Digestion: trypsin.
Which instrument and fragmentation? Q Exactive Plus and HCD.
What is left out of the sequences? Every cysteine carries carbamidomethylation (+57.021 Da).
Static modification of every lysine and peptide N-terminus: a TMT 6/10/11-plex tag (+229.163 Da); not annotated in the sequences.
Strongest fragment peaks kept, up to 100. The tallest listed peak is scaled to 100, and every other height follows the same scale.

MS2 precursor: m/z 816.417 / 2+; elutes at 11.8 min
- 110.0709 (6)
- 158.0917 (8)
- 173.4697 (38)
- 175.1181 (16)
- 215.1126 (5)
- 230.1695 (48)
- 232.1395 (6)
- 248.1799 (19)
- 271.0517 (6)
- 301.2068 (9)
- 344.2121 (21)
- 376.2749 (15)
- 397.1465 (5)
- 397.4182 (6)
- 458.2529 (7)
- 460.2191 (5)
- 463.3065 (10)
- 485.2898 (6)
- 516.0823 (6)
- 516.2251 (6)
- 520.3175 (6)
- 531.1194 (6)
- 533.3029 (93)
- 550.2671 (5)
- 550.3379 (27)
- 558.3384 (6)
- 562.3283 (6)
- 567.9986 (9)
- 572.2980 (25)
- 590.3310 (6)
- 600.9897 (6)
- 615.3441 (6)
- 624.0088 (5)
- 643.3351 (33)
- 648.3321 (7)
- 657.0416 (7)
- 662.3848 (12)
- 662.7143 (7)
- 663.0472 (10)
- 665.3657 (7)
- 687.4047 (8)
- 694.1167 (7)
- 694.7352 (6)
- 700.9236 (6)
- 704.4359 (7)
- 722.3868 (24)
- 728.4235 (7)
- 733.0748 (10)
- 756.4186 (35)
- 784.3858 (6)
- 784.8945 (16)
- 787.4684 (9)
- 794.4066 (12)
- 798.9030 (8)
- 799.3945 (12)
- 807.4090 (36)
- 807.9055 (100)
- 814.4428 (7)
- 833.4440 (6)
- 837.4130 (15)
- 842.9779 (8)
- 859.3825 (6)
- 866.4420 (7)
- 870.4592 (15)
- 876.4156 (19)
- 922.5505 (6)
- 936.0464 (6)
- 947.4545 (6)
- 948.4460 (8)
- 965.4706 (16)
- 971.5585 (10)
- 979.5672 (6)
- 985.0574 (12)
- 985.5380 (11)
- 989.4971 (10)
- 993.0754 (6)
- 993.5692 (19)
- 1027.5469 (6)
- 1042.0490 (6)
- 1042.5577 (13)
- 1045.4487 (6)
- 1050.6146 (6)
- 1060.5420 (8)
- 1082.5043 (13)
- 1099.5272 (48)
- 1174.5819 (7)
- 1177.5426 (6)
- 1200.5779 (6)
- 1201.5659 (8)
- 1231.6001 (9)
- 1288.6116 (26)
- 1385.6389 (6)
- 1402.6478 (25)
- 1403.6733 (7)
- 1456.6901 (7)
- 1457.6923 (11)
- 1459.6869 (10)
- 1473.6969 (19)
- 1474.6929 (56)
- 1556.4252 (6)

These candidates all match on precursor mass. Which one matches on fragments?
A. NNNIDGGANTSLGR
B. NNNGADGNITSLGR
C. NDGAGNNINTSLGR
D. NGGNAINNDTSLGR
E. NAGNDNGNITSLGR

D.

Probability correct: 99%
Ion assignments: 158.0917 y1-NH3+; 175.1181 y1+; 215.1126 y2-NH3+; 230.1695 tag ion; 232.1395 y2+; 344.2121 b1+; 458.2529 b3+; 533.3029 y5+; 572.2980 b4+; 615.3441 a5+; 643.3351 b5+; 648.3321 y6+; 728.4235 a6+; 756.4186 b6+; 807.4090 precursor-H2O++; 807.9055 precursor-NH3++; 859.3825 y8-NH3+; 870.4592 b7+; 876.4156 y8+; 989.4971 y9+; 1060.5420 y10+; 1082.5043 b9-NH3+; 1099.5272 b9+; 1174.5819 y11+; 1200.5779 b10+; 1231.6001 y12+; 1288.6116 y13+